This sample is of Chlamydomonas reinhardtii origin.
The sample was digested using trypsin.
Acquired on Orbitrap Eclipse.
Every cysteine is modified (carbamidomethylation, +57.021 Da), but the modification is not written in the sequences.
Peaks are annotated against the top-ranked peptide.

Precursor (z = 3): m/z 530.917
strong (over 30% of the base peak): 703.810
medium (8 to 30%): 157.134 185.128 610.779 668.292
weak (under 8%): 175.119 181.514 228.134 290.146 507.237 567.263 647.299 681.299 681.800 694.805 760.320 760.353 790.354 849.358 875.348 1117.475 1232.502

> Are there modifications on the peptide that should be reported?
None.

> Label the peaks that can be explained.
175.119,y1
290.146,y2
647.299,y5
849.358,y7
567.263,y9²⁺
610.779,y10²⁺
668.292,y11²⁺
703.810,y12²⁺
760.353,y13²⁺
507.237,y13³⁺
185.128,b2
694.805,y12-H2O²⁺
157.134,a2

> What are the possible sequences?
AIADSQRSDDLEDR
Reliability: 99%